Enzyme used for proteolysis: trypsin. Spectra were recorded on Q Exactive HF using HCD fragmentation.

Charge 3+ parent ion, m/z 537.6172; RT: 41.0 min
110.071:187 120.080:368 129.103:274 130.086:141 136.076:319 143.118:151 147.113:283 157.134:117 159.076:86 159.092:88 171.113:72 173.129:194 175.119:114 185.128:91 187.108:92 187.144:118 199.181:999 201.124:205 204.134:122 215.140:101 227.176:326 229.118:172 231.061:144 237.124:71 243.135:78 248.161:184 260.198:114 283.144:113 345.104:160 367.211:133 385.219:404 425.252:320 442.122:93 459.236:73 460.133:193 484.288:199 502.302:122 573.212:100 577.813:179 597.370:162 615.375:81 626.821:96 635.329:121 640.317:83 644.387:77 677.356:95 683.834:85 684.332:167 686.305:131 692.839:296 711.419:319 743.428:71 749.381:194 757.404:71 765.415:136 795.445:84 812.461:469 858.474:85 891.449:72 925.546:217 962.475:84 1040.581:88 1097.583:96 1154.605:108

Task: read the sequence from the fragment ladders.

Precursor (3+) at m/z 537.6172: neutral mass 1609.830 Da.

The y series is read from the C-terminus and starts from water plus a proton (19.018):
y1 147.113: +128.095 = K
y2 248.161: +101.048 = T
y3 385.219: +137.058 = H
y4 484.288: +99.069 = V
y5 597.370: +113.082 = L/I
y6 711.419: +114.049 = N
y7 812.461: +101.042 = T
y8 925.546: +113.085 = L/I
y9 1040.581: +115.035 = D
y10 1097.583: +57.002 = G
y11 1154.605: +57.022 = G
Last y -> MH+ (whole peptide): 456.23 = residues left unassigned

For the b series, read from the N-terminus and start from a proton (1.007):
b2 227.176: +226.169 = maybe L/I + L/I
b? 686.305: +459.129 = residues left unassigned

Given the precursor mass, the b ion at 227.176 and the y ion at 1154.605 break bonds that are 230.06 apart: maybe D + D

What the steps support is <gap 226.169><gap 230.06>GGDLTNLVHTK; they leave the rest open. Any L could be I.

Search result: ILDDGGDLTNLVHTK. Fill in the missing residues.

226.169: IL, 226.168 by calculation
230.06: DD, 230.054 by calculation
The whole peptide comes to 1609.831 Da, against 1609.830 measured.

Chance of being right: 99%
Peak annotations:
immonium H	110.07
y1-H2O	129.10
y1-NH3	130.09
y1	147.11
internal LT-CO	187.14
a2	199.18
internal LD-CO	201.12
internal LT	215.14
b2	227.18
internal LD	229.12
internal DD	231.06
y2	248.16
internal DDGG	345.10
y3-H2O	367.21
y3	385.22
y4	484.29
y11^2+	577.81
y5	597.37
y12-NH3^2+	626.82
y12^2+	635.33
y13-H2O^2+	683.83
y13-NH3^2+	684.33
b7	686.31
y13^2+	692.84
y6	711.42
y14^2+	749.38
y7-NH3	795.45
y7	812.46
y8	925.55
y9	1040.58
y10	1097.58
y11	1154.61